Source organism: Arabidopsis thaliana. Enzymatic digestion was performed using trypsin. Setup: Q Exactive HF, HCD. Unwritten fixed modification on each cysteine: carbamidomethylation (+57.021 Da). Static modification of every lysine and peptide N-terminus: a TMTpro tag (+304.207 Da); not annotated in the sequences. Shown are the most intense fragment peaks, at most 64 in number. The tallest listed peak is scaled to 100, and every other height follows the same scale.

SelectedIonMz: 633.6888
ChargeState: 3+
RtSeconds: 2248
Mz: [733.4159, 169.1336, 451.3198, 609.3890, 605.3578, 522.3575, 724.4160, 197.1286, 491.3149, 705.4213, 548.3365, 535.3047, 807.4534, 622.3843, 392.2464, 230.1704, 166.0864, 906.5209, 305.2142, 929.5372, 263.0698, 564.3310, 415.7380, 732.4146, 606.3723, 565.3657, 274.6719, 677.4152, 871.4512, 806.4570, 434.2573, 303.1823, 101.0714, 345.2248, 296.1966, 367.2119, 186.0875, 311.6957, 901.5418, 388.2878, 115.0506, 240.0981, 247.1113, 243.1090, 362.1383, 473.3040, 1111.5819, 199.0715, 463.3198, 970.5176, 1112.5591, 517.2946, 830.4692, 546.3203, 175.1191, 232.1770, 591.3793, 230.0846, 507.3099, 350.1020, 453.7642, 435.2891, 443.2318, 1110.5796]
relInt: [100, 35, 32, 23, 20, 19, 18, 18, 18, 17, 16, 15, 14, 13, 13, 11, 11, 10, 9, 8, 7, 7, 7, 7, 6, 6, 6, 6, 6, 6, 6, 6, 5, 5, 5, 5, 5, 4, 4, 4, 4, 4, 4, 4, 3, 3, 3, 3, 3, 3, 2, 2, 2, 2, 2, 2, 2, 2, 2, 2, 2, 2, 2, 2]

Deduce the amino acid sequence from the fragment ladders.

A neutral mass of 1898.045 Da follows from the precursor at m/z 633.6888 with charge 3+.

We read the y series from the C-terminus, starting from water plus a proton (19.018):
y1 451.3198: +432.3020 = K(+304.21)
y2 522.3575: +71.0377 = A
y3 609.3890: +87.0315 = S
y4 724.4160: +115.0270 = D
y5 871.4512: +147.0352 = M(+15.99)
y6 970.5176: +99.0664 = V
Last y ion to MH+: 928.53 = unidentified residues

Here is the b series, read from the N-terminus and starting from a proton (1.007):
b1 392.2464: +391.2391 = S with the terminal +304.21
b2 491.3149: +99.0685 = V
b3 548.3365: +57.0216 = G
b4 605.3578: +57.0213 = G
b5 733.4159: +128.0581 = Q
b6 830.4692: +97.0533 = P
b7 929.5372: +99.0680 = V

Result: SVGGQPVVM(+15.99)DSAK, 1898.043 Da (calculated).

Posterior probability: 0.99
Peak labels: 733.42 = b5, 169.13 = internal PV-CO, 451.32 = y1, 609.39 = y3, 605.36 = b4, 522.36 = y2, 724.42 = y4, 197.13 = internal PV, 491.31 = b2, 705.42 = a5, 548.34 = b3, 807.45 = y5-CH4SO, 392.25 = b1, 906.52 = y6-CH4SO, 305.21 = intact tag, 929.54 = b7, 263.07 = internal M(+15.99)D, 871.45 = y5, 101.07 = immonium Q, 296.20 = y3-H2O 2+, 186.09 = internal GQ, 901.54 = a7, 115.05 = internal GG, 247.11 = internal VM(+15.99), 243.11 = internal GGQ, 362.14 = internal VM(+15.99)D, 473.30 = b2-H2O, 463.32 = a2, 970.52 = y6, 830.47 = b6, 591.38 = y3-H2O, 350.10 = internal M(+15.99)DS, 443.23 = internal PVVM(+15.99)